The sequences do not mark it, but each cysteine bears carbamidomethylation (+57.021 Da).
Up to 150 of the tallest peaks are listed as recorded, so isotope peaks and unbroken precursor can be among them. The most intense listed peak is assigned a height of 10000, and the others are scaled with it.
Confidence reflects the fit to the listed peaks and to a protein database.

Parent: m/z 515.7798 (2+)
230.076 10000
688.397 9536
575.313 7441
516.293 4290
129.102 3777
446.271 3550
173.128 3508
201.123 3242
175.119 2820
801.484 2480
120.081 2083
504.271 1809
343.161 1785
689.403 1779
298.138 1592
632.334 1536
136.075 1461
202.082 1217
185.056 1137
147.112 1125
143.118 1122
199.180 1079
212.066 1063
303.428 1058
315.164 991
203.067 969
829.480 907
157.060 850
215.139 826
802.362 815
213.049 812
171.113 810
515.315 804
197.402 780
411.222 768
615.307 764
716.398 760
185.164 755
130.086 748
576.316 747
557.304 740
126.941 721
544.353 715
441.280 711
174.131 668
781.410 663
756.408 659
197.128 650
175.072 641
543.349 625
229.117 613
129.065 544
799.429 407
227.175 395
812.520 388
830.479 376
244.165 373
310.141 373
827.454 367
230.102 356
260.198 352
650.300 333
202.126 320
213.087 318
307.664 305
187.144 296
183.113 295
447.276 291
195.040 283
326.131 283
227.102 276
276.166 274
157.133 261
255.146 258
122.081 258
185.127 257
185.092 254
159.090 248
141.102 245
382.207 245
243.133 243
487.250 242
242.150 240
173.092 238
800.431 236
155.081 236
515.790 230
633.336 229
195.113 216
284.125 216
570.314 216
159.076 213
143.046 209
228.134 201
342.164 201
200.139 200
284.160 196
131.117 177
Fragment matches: internal-GL-CO (143.12); internal-GL (171.11); y(1)+ (175.12); internal-LT-CO (187.14); internal-LT-H2O (197.13); internal-IL-CO (199.18); internal-NI-CO (200.14); a(2)+ (202.08); b(2)-H2O+ (212.07); b(2)-NH3+ (213.05); internal-LT (215.14); internal-IL (227.18); internal-NI (228.13); b(2)+ (230.08); internal-LE (243.13); y(2)+ (276.17); a(3)+ (315.16); b(3)-NH3+ (326.13); b(3)+ (343.16); y(4)+ (446.27); y(4)+ isotope (447.28); y(5)-H2O+ (557.30); y(5)+ (575.31); y(5)+ isotope (576.32); y(6)+ (688.40); y(6)+ isotope (689.40); y(7)+ (801.48)
Best match: DNILEGLTR [high]
PTMs: none | Molecular formula: C43H75N13O16 | Precursor mass error: -0.4 ppm | Explained intensity: 50% | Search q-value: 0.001

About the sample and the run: For digestion, trypsin was used. Fragmentation mode: HCD.